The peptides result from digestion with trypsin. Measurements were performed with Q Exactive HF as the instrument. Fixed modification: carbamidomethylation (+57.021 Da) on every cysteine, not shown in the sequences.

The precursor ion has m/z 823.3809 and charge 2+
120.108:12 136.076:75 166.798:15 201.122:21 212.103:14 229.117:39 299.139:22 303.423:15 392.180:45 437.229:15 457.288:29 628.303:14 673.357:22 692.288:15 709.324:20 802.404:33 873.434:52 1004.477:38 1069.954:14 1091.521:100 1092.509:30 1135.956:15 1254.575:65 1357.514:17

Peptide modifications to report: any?
No, nothing to report.

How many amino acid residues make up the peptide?
The peptide has 14 residues.

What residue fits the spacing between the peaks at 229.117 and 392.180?
The distance between the peaks is 163.063, which fits the residue mass of tyrosine (Y), 163.063.

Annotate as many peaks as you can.
457.288 -> y4 | 673.357 -> y6 | 802.404 -> y7 | 873.434 -> y8 | 437.229 -> y8 2+ | 1004.477 -> y9 | 1091.521 -> y10 | 1254.575 -> y11 | 709.324 -> y12 2+ | 229.117 -> b2 | 392.180 -> b3 | 201.122 -> a2 | 136.076 -> Y immonium

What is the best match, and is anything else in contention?
DLYYSMAESEGPKR
Confidence: 0.99